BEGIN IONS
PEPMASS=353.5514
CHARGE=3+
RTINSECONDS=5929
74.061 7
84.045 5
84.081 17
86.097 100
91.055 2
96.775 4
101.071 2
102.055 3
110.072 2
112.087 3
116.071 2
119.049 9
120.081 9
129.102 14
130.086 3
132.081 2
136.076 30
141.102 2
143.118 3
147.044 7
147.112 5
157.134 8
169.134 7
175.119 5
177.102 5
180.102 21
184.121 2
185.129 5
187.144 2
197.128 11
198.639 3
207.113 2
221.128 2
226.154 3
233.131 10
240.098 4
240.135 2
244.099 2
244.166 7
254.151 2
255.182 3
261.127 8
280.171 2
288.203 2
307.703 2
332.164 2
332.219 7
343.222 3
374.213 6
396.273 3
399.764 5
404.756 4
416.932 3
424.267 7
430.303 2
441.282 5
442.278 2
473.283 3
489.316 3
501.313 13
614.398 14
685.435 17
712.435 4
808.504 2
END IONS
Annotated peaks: 147.112 = y(1) +K, 74.061 = y(1)^2, 244.166 = y(2) +P, 501.313 = y(4) +TR, 614.398 = y(5) +L, 307.703 = y(5)^2, 685.435 = y(6) +A, 343.222 = y(6)^2, 399.764 = y(7)^2 +L, 473.283 = y(8)^2 +M[Oxidation], 261.127 = b(2) +LM[Oxidation], 374.213 = b(3) +L, 129.102 = y(1)-H2O, 130.086 = y(1)-NH3, 226.154 = y(2)-H2O, 441.282 = y(8)-CH4SO^2, 197.128 = b(2)-CH4SO, 233.131 = a(2), 332.219 = precursor-CH4SO^3, 157.134 = internal LA-CO, 185.129 = internal LA, 332.164 = internal M[Oxidation]LA, 442.278 = internal ALTR, 84.081 = imm K-NH3, 86.097 = imm L/I, 112.087 = imm R-NH3
Proposed peptide: LM[Oxidation]LALTRPK
P(correct): 0.99
Formula: C47H87N13O12S
Monoisotopic mass: 1057.6318 Da
Backbone bonds with an ion: 7 of 8
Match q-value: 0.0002
Neutral mass: 1057.632 Da
Order not shown by the fragments: T6-R7

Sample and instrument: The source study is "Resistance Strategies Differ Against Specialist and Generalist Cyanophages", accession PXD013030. Recorded for this sample: organism: Synechococcus; treatment: cyanophage infection. Digestion was done with trypsin. Recorded with HCD fragmentation (instrument: Q Exactive).